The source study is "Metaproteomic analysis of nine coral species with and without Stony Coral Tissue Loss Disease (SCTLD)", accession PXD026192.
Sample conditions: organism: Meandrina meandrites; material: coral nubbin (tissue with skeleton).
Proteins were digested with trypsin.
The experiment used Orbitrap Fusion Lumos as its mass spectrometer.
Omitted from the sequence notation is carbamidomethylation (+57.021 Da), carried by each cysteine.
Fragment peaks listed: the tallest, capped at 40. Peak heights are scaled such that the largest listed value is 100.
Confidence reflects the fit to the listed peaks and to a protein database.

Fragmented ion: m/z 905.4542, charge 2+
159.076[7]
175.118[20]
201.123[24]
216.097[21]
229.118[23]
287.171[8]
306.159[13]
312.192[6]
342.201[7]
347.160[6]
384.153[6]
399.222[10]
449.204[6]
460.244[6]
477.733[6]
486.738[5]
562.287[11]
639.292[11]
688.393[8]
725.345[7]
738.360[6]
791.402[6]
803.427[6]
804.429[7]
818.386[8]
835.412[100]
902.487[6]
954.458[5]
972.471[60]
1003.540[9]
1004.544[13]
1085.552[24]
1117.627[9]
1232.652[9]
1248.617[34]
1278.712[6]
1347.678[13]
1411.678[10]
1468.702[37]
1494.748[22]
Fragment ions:
m/z 175.118: y1
m/z 201.123: a2
m/z 229.118: b2
m/z 306.159: y2
m/z 342.201: b3
m/z 384.153: GYY internal
m/z 399.222: b4
m/z 477.733: y8-H2O 2+
m/z 486.738: y8 2+
m/z 562.287: b5
m/z 639.292: y5
m/z 725.345: b6
m/z 738.360: y6
m/z 791.402: y13 2+
m/z 818.386: b14 2+
m/z 835.412: y7
m/z 954.458: y8-H2O
m/z 972.471: y8
m/z 1085.552: y9
m/z 1248.617: y10
m/z 1411.678: y11
m/z 1468.702: y12
Leading candidate: DLIGYYIHPVGFEMR
Confidence: 99%
Alternatives: none found
Mods: none | Calculated monoisotopic mass: 1808.8920 Da | Explained intensity: 72% | Backbone bonds with an ion: 11 of 14 | Order taken from the database: D1-L2, G11-E13